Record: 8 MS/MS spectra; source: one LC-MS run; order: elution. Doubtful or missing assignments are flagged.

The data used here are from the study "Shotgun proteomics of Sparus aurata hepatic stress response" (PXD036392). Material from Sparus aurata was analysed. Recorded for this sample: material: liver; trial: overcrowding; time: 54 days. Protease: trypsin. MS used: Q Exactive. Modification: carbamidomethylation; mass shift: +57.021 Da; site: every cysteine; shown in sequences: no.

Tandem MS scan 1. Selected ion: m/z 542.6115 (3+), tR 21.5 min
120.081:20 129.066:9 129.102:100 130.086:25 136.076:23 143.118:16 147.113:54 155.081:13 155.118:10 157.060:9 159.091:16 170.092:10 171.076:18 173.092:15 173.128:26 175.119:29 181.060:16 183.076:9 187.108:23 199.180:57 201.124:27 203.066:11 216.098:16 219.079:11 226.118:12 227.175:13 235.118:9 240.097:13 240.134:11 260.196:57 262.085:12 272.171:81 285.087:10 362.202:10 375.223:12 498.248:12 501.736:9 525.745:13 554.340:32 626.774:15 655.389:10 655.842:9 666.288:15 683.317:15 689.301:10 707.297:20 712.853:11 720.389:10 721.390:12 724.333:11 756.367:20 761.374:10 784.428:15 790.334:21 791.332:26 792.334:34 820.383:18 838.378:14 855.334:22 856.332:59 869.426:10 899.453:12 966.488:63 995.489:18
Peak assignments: 147.113 [y1 +K], 260.196 [y2 +I], 375.223 [y3 +D], 966.488 [y8], 712.853 [y12 2+], 756.367 [y13 2+ +S], 201.124 [b2 +LS], 683.317 [b12 2+], 129.102 [y1-H2O], 130.086 [y1-NH3], 173.128 [a2], 707.297 [internal PEEHVD]
Proposed peptides:
#1 LSDSQKPEEHVDIK selected as M+1	very high
Modified residues: none
Backbone bonds with an ion: 6 of 13
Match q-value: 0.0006

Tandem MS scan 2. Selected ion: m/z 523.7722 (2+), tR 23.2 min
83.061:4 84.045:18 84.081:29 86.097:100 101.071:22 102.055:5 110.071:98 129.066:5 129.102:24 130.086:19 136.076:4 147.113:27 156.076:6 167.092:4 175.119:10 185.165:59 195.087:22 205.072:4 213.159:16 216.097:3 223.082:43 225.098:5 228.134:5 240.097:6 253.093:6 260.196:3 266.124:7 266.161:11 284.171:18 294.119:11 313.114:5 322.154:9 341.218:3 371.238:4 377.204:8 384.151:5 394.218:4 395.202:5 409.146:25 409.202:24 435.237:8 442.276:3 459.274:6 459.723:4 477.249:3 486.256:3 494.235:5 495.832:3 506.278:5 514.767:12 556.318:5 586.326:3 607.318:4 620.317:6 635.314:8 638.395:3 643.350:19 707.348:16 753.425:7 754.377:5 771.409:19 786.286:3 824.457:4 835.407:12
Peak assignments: 147.113 [y1 +K], 284.171 [y2 +H], 638.395 [y5 +LLQ], 753.425 [y6 +D], 824.457 [y7 +A], 223.082 [b2 +[Formyl]-GH], 294.119 [b3 +A], 409.146 [b4 +D], 635.314 [b6 +LL], 129.102 [y1-H2O], 130.086 [y1-NH3], 266.161 [y2-H2O], 394.218 [y3-H2O], 395.202 [y3-NH3], 205.072 [b2-H2O], 195.087 [a2], 266.124 [a3], 607.318 [a6], 514.767 [precursor-H2O 2+], 84.045 [immonium Q-NH3], 84.081 [immonium K-NH3], 86.097 [immonium L/I], 101.071 [immonium Q], 110.071 [immonium H]
Proposed peptides:
#1 [Formyl]-GHADLLQHK	high
Modified residues: formylation on the N-terminus
Backbone bonds with an ion: 6 of 8
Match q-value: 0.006

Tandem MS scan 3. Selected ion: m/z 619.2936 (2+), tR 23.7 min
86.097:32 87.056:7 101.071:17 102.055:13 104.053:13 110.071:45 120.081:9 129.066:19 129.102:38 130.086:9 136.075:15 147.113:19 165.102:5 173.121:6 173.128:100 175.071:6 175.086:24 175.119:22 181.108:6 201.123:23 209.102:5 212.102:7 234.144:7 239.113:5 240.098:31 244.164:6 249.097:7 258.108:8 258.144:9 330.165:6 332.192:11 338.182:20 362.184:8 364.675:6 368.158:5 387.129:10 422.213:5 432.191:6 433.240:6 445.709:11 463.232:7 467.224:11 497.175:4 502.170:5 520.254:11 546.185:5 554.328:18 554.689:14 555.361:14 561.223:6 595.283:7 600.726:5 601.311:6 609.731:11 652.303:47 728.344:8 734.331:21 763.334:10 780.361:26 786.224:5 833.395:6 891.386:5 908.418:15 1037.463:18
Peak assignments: 175.119 [y1 +R], 338.182 [y2 +Y], 467.224 [y3 +E], 595.283 [y4 +Q], 652.303 [y5 +G], 780.361 [y6 +Q], 908.418 [y7 +Q], 1037.463 [y8 +E], 201.123 [b2 +SI], 330.165 [b3 +E], 763.334 [y6-NH3], 891.386 [y7-NH3], 445.709 [y7-H2O 2+], 173.128 [a2], 240.098 [internal EQ-H2O], 258.108 [internal EQ], 86.097 [immonium L/I], 101.071 [immonium Q], 102.055 [immonium E], 136.075 [immonium Y]
Proposed peptides:
#1 SIEQQGQEYR	very high
Modified residues: none
Backbone bonds with an ion: 8 of 9
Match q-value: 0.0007

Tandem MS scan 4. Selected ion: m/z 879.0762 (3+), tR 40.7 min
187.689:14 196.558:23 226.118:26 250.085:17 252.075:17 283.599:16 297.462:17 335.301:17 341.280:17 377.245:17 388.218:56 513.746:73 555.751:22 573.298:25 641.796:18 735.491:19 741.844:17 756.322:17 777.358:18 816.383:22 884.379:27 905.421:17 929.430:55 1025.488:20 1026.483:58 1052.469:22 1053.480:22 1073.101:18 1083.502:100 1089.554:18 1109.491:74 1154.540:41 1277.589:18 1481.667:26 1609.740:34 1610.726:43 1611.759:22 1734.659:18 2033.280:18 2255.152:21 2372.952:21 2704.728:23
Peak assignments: 388.218 [y4], 573.298 [y6 +GQ], 816.383 [y9 +GAD], 929.430 [y10 +P[Oxidation]], 1026.483 [y11 +P], 513.746 [y11 2+], 1083.502 [y12 +G], 1154.540 [y13 +A], 756.322 [b8], 884.379 [b10 +AG], 1052.469 [b12 +PA], 1109.491 [b13 +G], 1277.589 [b15 +PA], 1481.667 [b17 +GF], 1609.740 [b19 +AG], 226.118 [internal AGP], 1053.480 [b12 isotope]
Proposed peptides:
#1 GAP[Oxidation]GDRGEAGPAGPAGFAGPP[Oxidation]GADGQP[Oxidation]GAK	very low

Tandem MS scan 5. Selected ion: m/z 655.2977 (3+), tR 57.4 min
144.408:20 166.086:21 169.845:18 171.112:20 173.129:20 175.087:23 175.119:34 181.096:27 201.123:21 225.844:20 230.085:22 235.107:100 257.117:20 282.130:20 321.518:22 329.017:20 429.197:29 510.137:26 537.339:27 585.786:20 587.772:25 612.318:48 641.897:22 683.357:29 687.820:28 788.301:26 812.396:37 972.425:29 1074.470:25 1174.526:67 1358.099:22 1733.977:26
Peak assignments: 175.119 [y1 +R], 612.318 [y5], 683.357 [y6 +A], 812.396 [y7 +E], 972.425 [y8 +C], 1174.526 [y10 +TT], 587.772 [y10 2+], 687.820 [y12 2+ +TV], 235.107 [a2], 173.129 [internal TV-CO], 201.123 [internal TV], 429.197 [internal PTET]
Proposed peptides:
#1 DFPTETVTTCEANSVHR	high
Modified residues: only the fixed ones
Backbone bonds with an ion: 7 of 16
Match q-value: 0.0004

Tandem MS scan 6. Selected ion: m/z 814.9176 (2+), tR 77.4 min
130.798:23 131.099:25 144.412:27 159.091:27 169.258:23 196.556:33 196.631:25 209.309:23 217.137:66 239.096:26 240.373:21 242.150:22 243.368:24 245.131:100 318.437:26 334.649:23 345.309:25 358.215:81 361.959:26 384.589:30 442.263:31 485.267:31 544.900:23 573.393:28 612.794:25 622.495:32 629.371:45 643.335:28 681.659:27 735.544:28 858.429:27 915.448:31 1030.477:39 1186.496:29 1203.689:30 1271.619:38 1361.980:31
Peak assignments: 643.335 [y6], 915.448 [y9 +GSQ], 1030.477 [y10 +D], 1271.619 [y12 +IQ], 245.131 [b2 +MI], 358.215 [b3 +L], 858.429 [b8], 217.137 [a2]
Proposed peptides:
#1 MILIQDGSQGPNIDK	high
Modified residues: none
Backbone bonds with an ion: 6 of 14
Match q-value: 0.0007

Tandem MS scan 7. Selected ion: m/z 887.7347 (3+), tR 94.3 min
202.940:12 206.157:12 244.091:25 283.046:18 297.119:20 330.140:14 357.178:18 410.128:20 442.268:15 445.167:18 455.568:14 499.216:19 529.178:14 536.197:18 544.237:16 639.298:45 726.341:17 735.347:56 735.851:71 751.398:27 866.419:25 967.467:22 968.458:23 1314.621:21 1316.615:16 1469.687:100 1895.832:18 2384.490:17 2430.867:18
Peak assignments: 639.298 [y5], 866.419 [y7 +NL], 967.467 [y8 +T], 1469.687 [y13], 735.347 [y13 2+], 330.140 [b4], 445.167 [b5 +D], 544.237 [b6 +V], 726.341 [y13-H2O 2+], 244.091 [internal EN], 357.178 [internal NEI], 536.197 [internal YENE], 735.851 [y13 2+ isotope]
Proposed peptides:
#1 SGNADVYENEIPGGQYTNLHFQAH	high
Modified residues: none
Backbone bonds with an ion: 7 of 23
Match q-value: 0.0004

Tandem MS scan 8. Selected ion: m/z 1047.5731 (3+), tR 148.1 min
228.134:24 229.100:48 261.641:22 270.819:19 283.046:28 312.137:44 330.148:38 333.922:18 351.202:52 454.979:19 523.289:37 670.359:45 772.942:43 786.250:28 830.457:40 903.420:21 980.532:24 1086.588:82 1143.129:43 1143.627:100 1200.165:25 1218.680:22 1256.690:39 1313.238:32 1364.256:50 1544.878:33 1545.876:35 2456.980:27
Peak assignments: 351.202 [y3 +FGK], 523.289 [y5 +TA], 1218.680 [y12], 1544.878 [y15 +GRL], 772.942 [y15 2+], 830.457 [y16 2+ +N[Deamidated]], 1086.588 [y21 2+], 1143.129 [y22 2+ +I], 1256.690 [y24 2+ +NL], 1313.238 [y25 2+ +I], 228.134 [internal IN], 229.100 [internal PM], 312.137 [internal PMT-H2O], 330.148 [internal PMT], 670.359 [internal PMTINL], 1143.627 [y22 2+ isotope], 1545.876 [y15 isotope]
Proposed peptides:
#1 VSPMTINLINVLADN[Deamidated]GRLPLTGDVITAFGK	high
Modified residues: deamidation on N15
Backbone bonds with an ion: 9 of 29
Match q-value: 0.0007